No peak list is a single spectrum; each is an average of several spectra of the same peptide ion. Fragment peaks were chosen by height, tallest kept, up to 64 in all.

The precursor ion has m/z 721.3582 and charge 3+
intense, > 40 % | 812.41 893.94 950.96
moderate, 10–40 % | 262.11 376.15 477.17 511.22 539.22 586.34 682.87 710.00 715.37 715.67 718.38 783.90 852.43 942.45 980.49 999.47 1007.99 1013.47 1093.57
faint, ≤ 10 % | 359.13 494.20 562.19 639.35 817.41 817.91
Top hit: FNNYGMASALIQHEWRPK
Assignment confidence: high
Chemical formula: C98H144N28O26S | Theoretical neutral mass: 2161.0527 Da | Explained intensity: 84% | Bond coverage: 13 of 17 | Residues the ladder does not order: A9-L10, W15-K18
Assigned peaks: [(586.34, "y4+"), (715.37, "y5+"), (852.43, "y6+"), (980.49, "y7+"), (1093.57, "y8+"), (639.35, "y10++"), (682.87, "y11++"), (718.38, "y12++"), (783.90, "y13++"), (812.41, "y14++"), (893.94, "y15++"), (950.96, "y16++"), (1007.99, "y17++"), (262.11, "b2+"), (376.15, "b3+"), (539.22, "b4+"), (942.45, "y16-NH3++"), (359.13, "b3-NH3+"), (511.22, "a4+"), (715.67, "prec-NH3+++")]

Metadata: Biological source: Zea mays. Tandem mass spectra were obtained by CID.